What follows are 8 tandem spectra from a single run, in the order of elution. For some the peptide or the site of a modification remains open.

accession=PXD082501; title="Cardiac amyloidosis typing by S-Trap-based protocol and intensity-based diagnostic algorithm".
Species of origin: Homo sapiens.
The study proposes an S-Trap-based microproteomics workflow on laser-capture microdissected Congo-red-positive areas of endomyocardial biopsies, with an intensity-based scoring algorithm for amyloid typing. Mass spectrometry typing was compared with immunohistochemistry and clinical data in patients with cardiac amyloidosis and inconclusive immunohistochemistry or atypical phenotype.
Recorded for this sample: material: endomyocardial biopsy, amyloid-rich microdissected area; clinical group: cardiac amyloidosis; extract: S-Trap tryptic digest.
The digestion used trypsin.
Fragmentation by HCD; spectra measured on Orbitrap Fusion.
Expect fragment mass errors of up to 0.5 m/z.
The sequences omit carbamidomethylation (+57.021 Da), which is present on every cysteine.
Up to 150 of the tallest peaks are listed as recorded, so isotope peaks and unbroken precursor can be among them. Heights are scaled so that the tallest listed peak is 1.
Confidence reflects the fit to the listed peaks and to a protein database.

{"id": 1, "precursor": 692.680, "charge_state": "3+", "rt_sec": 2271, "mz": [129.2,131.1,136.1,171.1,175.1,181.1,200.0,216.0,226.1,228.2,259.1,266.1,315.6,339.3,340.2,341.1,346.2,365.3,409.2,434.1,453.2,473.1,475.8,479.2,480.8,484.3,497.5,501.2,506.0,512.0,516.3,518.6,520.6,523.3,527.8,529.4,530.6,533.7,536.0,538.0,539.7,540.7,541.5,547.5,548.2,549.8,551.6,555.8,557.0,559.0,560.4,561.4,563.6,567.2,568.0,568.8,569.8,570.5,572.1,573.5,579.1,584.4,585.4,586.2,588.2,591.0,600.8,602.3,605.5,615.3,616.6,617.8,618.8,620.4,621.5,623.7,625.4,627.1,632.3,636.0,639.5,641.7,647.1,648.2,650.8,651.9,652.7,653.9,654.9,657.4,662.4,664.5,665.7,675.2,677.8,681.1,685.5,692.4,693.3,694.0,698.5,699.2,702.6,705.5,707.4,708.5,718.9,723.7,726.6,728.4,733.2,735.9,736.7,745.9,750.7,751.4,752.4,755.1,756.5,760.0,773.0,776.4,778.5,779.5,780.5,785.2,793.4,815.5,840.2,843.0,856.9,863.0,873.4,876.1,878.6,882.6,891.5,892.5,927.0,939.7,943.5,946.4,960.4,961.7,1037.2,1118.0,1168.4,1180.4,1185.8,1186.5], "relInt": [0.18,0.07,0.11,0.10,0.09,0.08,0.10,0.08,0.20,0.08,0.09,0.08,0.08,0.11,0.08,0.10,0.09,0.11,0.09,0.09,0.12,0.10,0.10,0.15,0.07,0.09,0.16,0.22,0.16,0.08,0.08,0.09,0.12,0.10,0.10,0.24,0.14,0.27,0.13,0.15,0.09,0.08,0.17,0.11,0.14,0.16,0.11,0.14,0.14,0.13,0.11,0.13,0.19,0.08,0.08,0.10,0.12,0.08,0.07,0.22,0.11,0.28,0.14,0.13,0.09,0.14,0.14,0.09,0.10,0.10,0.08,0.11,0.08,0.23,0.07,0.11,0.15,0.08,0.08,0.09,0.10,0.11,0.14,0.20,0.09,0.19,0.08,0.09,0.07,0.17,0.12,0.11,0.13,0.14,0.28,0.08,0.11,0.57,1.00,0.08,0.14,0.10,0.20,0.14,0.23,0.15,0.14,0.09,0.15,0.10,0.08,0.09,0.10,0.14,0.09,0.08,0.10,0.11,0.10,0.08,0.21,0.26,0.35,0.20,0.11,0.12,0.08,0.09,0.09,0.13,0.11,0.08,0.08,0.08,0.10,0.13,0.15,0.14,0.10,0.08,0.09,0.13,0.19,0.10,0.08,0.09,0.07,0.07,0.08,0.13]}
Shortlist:
- KTSN(deam)SQEPSPQLASSVASTR (70%)
- KTSNSQ(deam)EPSPQLASSVASTR (30%)
Positional isomers that this scan does not fully resolve.
Annotation (best match):
175.1	y1
346.2	y3-NH3
434.1	y4
480.8	b9++
516.3	y5-NH3
529.4	b10++
559.0	y11++
620.4	y6
621.5	y6 13C
650.8	y13++
685.5	b13++
707.4	y7
776.4	b7
778.5	y8
873.4	b8
891.5	y9
960.4	b9

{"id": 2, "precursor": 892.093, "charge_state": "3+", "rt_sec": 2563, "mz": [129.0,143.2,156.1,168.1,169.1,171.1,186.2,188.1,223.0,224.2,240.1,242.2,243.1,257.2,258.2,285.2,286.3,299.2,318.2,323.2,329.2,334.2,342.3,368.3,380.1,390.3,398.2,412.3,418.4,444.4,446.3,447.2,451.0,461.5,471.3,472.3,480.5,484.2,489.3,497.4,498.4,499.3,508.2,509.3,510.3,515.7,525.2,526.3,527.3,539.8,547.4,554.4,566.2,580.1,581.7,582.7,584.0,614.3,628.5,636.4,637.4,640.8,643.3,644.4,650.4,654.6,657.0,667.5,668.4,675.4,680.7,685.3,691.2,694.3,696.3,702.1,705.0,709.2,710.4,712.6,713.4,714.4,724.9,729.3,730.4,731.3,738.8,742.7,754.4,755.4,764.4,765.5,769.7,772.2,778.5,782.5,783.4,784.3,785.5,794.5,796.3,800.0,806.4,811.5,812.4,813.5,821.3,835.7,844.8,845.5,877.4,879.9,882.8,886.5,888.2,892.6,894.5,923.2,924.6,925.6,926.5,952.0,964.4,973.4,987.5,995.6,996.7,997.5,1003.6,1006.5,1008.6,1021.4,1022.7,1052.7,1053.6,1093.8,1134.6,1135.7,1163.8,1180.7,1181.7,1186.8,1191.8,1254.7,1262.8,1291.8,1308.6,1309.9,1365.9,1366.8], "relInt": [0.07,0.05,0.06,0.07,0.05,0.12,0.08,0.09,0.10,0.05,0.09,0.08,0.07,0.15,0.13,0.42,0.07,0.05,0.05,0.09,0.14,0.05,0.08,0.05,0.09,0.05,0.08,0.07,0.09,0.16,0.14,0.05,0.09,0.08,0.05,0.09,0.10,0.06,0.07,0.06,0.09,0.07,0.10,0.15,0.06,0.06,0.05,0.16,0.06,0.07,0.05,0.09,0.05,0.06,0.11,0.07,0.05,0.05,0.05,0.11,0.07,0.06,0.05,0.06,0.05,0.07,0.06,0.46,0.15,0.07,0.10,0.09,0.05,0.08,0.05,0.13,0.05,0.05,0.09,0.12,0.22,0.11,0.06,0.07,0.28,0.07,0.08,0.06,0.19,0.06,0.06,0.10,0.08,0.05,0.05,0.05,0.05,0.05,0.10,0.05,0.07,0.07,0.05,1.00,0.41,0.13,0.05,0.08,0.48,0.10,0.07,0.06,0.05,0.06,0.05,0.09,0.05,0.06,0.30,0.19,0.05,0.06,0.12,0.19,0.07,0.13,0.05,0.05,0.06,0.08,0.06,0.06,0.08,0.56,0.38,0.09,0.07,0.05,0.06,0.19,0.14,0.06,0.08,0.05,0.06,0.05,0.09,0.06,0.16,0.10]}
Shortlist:
- GFP(ox)GNP(ox)GAP(ox)GSPGPAGQQGAIGSP(ox)GPAGPR (70%)
Annotation:
318.2	b3
329.2	y3
471.3	b5-H2O
472.3	b5-NH3
489.3	b5
497.4	y5
498.4	y11++
554.4	y6
650.4	y7-NH3
667.5	y7
668.4	y7 13C
713.4	b8-NH3
714.4	b8-NH3 13C
730.4	b8
731.3	b8 13C
754.4	y8
755.4	y8 13C
811.5	y9
812.4	y9 13C
835.7	y19-H2O++
844.8	y19++
924.6	y10
925.6	y10 13C
973.4	y22++
987.5	b11
995.6	y11
996.7	y11 13C
1008.6	y23++
1052.7	y12
1053.6	y12 13C
1093.8	y25++
1180.7	y13
1181.7	y13 13C
1308.6	y14
1365.9	y15

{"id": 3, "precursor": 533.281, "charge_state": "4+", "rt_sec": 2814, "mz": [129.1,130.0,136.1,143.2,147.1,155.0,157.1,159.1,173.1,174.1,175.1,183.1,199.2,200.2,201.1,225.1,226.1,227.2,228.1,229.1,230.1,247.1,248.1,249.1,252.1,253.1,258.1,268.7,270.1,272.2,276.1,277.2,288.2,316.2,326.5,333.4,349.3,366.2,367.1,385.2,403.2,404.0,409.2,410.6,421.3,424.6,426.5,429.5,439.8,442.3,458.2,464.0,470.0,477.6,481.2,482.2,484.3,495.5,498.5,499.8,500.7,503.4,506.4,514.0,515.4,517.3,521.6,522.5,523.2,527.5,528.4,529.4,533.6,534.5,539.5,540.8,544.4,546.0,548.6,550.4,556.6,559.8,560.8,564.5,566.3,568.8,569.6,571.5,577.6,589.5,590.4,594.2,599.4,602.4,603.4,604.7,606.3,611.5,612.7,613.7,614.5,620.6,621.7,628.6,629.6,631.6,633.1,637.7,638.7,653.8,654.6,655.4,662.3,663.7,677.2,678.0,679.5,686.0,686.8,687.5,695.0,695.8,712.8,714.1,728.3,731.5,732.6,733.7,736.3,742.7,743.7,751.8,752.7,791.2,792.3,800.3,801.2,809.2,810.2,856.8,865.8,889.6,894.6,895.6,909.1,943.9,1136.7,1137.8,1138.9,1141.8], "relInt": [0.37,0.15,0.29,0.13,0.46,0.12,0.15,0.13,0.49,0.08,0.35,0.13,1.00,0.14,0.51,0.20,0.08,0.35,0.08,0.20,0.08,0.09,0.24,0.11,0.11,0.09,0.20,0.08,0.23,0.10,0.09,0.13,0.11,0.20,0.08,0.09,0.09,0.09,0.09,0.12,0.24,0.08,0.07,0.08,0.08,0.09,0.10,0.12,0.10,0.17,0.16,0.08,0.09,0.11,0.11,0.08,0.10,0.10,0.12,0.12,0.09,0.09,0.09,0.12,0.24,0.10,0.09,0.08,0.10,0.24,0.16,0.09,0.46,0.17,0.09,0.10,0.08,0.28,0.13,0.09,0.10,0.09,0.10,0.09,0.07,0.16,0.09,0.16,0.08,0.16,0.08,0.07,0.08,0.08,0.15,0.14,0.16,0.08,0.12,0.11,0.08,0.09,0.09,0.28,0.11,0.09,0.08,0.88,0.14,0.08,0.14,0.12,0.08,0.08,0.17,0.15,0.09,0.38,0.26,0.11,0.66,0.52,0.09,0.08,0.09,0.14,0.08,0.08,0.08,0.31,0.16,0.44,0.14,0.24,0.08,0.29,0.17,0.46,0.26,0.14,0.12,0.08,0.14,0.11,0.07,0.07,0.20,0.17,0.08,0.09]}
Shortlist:
- LLSSLDIDHNQYK(me)FGHTK (90%)
Bond coverage: 14 of 17
Annotation:
129.1	y1-H2O
136.1	immonium Y
147.1	y1
199.2	a2
227.2	b2
248.1	y2
385.2	y3
442.3	y4
568.8	y9++
577.6	y14+++
637.7	y10++
695.0	y11++
731.5	y6
732.6	y6 13C
751.8	y12++
809.2	y13++
894.6	y7
909.1	y15++

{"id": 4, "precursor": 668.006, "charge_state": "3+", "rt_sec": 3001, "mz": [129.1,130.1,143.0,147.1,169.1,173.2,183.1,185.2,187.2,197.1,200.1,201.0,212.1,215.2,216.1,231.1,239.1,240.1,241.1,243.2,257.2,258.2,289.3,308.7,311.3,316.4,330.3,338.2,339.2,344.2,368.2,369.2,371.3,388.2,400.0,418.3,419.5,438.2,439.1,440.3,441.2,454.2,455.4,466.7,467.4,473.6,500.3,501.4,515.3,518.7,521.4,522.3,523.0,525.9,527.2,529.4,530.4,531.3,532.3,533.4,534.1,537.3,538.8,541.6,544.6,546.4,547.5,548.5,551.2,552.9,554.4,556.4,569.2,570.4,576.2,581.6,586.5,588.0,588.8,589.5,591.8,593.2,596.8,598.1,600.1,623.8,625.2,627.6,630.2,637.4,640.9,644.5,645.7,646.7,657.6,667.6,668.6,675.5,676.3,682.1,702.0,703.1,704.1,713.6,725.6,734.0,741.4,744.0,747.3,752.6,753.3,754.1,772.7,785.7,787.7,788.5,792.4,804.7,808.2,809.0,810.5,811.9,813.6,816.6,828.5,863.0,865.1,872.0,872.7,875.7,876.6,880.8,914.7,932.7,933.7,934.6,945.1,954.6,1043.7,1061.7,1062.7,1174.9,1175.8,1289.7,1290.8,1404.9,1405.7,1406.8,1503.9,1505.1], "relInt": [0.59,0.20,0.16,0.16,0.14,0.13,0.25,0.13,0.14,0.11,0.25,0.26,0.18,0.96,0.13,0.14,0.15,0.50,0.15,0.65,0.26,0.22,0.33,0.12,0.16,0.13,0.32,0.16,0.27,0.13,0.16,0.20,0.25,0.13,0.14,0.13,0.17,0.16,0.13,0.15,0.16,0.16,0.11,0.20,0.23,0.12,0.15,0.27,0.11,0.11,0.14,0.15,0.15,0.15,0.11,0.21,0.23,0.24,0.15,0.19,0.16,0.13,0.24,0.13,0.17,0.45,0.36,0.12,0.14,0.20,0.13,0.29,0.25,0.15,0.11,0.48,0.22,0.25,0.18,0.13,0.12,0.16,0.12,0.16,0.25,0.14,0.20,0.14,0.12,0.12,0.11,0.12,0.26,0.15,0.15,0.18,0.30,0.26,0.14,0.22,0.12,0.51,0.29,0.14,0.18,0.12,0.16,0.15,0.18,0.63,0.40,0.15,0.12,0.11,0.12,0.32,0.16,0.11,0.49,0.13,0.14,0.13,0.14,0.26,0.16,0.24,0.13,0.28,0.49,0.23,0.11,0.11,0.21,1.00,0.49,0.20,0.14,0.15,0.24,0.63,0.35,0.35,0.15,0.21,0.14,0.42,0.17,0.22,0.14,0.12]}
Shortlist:
- LEQQVDDLEGSLEQEK(me)K (85%)
Bond coverage: 15 of 16
Annotation:
129.1	y1-H2O
215.2	a2
243.2	b2
289.3	y2
371.3	b3
418.3	y3
529.4	y4-NH3
531.3	y9++
546.4	y4
588.0	y10++
645.7	y11++
675.5	y5
703.1	y12++
752.6	y13++
788.5	y6
816.6	y14++
828.5	b7
875.7	y7
876.6	y7 13C
880.8	y15++
932.7	y8
933.7	y8 13C
945.1	y16++
1061.7	y9
1062.7	y9 13C
1174.9	y10
1175.8	y10 13C
1289.7	y11
1290.8	y11 13C
1404.9	y12
1405.7	y12 13C
1503.9	y13

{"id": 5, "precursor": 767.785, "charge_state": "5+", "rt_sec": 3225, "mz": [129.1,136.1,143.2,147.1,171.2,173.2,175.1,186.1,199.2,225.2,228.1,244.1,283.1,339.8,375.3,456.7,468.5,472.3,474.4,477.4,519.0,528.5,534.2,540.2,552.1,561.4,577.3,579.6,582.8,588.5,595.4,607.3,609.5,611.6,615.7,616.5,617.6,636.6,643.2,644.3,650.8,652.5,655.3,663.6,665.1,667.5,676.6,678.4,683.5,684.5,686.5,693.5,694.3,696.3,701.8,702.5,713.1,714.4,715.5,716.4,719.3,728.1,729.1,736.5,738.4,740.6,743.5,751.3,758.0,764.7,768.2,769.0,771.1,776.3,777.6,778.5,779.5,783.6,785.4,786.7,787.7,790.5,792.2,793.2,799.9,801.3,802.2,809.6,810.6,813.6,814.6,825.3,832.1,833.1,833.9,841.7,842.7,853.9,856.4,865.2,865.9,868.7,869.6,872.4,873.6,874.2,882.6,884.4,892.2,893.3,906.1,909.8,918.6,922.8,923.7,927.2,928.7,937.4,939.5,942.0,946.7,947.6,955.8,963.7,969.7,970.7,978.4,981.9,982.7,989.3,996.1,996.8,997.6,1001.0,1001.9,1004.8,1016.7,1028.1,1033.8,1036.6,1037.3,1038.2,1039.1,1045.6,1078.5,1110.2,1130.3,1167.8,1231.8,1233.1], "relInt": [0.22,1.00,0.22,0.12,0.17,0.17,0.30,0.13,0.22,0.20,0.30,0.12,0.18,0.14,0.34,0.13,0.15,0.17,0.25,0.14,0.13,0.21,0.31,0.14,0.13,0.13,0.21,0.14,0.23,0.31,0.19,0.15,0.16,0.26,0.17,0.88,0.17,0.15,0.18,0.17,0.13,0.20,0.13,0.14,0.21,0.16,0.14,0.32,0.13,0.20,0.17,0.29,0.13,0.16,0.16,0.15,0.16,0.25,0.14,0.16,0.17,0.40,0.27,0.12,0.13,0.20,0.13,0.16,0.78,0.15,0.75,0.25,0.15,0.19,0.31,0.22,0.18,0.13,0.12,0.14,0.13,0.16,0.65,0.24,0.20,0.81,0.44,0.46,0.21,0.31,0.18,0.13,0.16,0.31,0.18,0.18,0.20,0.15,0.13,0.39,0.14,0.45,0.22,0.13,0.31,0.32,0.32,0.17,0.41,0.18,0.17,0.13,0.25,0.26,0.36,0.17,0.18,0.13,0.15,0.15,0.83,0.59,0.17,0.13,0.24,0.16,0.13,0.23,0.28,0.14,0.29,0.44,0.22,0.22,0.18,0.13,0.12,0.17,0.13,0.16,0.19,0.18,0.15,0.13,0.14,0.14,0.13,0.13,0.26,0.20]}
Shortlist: unassigned

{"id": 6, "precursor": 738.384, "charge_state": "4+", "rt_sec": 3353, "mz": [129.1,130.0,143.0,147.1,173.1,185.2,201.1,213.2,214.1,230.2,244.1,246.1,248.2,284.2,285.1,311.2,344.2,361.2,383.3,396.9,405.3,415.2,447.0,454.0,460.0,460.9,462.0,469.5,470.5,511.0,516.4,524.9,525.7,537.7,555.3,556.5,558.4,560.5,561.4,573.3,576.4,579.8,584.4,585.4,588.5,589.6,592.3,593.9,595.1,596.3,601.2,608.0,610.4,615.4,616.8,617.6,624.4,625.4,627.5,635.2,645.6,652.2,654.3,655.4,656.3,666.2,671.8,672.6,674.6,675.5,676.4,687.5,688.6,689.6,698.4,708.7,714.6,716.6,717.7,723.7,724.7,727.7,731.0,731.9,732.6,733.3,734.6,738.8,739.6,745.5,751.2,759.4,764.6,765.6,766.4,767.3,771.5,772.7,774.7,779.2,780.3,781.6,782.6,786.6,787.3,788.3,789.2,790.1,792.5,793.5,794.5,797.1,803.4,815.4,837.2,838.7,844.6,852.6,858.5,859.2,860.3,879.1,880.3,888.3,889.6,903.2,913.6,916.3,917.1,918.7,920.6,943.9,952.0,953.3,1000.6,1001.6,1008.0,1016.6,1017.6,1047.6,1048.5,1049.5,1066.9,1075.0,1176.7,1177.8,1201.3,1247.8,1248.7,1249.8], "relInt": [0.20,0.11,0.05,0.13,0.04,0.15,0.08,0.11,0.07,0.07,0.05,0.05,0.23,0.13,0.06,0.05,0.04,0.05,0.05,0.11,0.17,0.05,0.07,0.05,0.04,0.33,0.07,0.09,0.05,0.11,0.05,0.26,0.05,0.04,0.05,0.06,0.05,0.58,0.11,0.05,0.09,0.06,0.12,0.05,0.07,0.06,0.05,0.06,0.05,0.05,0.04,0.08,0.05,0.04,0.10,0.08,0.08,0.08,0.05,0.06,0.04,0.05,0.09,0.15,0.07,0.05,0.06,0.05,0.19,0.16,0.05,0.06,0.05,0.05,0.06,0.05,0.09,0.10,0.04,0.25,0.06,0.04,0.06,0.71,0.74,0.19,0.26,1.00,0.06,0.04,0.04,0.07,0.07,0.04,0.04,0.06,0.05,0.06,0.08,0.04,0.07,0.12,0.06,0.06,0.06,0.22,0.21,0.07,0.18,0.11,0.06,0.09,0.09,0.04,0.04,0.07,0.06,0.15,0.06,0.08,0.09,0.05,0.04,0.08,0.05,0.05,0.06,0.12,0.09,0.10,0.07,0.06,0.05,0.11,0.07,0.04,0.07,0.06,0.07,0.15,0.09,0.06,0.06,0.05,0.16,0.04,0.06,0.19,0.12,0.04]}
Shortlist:
- K(me)ALQEAHQQALDDLQAEEDKVNTLTK (85%)
Bond coverage: 17 of 25
Annotation:
129.1	y1-H2O
147.1	y1
230.2	y2-H2O
248.2	y2
396.9	b7++
460.9	b8++
524.9	b9++
558.4	y5-H2O
560.5	b10++
576.4	y5
584.4	b5
585.4	b5 13C
624.4	y11++
655.4	b6
656.3	b6 13C
674.6	b12++
675.5	y6
676.4	y6 13C
731.9	b13++
786.6	y7-NH3
792.5	b7
793.5	b7 13C
852.6	b15++
860.3	y15++
918.7	y8
920.6	b8
952.0	y17++
1047.6	y9
1048.5	y9 13C
1176.7	y10
1177.8	y10 13C
1247.8	y11

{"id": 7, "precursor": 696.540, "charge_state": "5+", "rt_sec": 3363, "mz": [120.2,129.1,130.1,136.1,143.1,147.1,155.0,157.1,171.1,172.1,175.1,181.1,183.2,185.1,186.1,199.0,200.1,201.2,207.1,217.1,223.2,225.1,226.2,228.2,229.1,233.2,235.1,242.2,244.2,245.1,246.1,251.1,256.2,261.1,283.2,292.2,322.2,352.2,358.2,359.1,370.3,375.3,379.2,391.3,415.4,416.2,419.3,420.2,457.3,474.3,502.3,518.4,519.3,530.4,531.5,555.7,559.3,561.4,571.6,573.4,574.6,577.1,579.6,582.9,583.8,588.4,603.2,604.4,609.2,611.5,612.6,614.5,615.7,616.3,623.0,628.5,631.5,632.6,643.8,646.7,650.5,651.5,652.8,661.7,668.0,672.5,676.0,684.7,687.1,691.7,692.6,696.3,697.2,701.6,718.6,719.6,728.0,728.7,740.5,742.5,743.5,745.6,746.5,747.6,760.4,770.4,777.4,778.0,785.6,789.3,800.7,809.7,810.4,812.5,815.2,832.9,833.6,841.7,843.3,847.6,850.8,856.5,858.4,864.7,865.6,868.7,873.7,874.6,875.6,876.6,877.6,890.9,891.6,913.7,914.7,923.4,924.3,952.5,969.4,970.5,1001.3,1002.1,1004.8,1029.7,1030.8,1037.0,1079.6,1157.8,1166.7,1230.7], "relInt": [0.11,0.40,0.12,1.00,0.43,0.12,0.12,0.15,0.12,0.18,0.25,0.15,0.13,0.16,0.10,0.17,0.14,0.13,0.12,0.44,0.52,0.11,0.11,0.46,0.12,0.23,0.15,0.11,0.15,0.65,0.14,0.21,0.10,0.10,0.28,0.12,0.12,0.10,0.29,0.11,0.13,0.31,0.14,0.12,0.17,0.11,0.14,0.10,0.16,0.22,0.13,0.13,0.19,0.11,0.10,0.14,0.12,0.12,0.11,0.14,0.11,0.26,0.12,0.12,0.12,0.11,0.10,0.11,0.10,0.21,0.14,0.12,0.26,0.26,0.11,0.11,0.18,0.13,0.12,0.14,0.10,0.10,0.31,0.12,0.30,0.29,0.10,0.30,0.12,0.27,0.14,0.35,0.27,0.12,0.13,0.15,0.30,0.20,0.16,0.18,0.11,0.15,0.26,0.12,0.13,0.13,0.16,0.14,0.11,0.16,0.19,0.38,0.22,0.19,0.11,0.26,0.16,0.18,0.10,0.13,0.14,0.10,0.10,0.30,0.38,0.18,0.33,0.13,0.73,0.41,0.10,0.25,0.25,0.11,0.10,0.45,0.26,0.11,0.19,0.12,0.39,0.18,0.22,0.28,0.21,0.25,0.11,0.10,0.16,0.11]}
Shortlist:
- DELVK(me)FEPGQSYAGVVQYSHSQM(ox)QEHVSLR (85%)
Bond coverage: 16 of 29
Annotation:
120.2	immonium F
136.1	immonium Y
175.1	y1
217.1	a2
245.1	b2
358.2	b3
375.3	y3
457.3	b4
474.3	y4
611.5	y5
623.0	b11++
728.0	y12++
740.5	y6
746.5	b6
747.6	b6 13C
809.7	y13++ or b15-NH3++
873.7	y14++
875.6	b7
876.6	b7 13C
923.4	y15++
1001.3	y17++
1230.7	y10

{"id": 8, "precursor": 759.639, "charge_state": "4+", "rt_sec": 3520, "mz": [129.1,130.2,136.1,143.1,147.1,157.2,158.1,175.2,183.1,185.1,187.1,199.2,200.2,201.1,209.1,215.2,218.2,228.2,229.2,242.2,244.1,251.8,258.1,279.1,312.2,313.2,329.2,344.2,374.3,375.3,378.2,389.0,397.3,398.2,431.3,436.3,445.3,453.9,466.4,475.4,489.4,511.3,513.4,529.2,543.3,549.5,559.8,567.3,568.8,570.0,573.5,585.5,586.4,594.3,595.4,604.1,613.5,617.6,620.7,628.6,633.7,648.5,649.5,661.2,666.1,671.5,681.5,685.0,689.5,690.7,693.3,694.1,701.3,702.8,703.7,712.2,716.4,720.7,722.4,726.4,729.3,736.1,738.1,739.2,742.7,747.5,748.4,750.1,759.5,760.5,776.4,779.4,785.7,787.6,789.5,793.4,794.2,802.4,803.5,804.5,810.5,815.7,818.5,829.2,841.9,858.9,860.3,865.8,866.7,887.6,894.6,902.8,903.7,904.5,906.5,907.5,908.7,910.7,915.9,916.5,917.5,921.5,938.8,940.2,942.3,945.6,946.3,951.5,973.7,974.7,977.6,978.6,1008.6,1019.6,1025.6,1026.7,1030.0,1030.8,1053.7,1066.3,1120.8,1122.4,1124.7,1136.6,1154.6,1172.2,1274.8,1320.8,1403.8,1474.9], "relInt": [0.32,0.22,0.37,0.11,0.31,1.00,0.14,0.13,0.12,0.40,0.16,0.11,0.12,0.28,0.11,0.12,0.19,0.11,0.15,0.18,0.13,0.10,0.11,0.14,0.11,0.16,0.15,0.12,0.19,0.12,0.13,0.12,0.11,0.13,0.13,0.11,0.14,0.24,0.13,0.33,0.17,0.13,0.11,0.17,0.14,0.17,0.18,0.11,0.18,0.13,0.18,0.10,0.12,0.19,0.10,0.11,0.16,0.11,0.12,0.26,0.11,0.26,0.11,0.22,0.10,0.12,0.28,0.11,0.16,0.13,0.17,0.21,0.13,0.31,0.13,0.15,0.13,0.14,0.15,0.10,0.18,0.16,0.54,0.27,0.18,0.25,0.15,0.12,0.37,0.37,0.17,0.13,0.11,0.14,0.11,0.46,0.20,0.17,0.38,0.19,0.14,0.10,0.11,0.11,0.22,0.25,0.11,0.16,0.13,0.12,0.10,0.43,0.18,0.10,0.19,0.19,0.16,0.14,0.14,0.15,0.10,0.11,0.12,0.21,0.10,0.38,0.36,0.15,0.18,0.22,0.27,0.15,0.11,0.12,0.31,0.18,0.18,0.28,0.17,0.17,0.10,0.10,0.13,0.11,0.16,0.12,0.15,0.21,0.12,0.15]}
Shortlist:
- ALQEAHQQALDDLQAEEDKVNTLTK(fo)AK (85%)
Bond coverage: 18 of 26
Annotation:
129.1	y1-H2O
147.1	y1
157.2	a2
185.1	b2
218.2	y2
313.2	b3
374.3	y3
475.4	y4
489.4	b9++
513.4	b5
689.5	y6
702.8	y12++
738.1	y13++
803.5	y7
804.5	y7 13C
902.8	y8
903.7	y8 13C
906.5	b8
973.7	y17++
977.6	b9
978.6	b9 13C
1030.8	y9
1274.8	y11
1320.8	b12
1403.8	y12
1474.9	y13